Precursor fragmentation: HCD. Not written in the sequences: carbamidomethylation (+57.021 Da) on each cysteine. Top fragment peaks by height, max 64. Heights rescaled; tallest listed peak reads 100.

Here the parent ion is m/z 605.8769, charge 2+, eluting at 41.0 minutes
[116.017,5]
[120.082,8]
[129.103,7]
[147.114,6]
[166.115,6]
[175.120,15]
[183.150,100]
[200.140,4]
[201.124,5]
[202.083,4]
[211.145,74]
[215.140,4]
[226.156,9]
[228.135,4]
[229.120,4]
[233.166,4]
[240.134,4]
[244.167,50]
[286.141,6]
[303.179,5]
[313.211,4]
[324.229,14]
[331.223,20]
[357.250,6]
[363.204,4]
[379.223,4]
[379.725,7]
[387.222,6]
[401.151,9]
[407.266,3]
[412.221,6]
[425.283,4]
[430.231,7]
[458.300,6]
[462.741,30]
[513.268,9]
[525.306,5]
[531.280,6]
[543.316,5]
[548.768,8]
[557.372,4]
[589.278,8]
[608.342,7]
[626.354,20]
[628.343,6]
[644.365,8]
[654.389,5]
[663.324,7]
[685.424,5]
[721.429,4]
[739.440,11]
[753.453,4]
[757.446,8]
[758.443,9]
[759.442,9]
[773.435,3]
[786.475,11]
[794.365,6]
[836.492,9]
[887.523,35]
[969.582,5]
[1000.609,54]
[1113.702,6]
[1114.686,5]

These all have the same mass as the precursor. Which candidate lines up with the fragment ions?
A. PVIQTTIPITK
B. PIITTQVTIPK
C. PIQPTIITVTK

Option B: PIITTQVTIPK.

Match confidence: confident, 99%
Peak labels:
147.114	y1 +K
244.167	y2 +P
357.250	y3 +I
458.300	y4 +T
557.372	y5 +V
685.424	y6 +Q
786.475	y7 +T
887.523	y8 +T
1000.609	y9 +I
1113.702	y10 +I
211.145	b2 +PI
324.229	b3 +I
425.283	b4 +T
654.389	b6 +TQ
753.453	b7 +V
129.103	y1-18
226.156	y2-18
407.266	b4-18
836.492	b8-18
183.150	a2
200.140	internal QV-28
201.124	internal VT
215.140	internal IT
228.135	internal QV
430.231	internal TTQV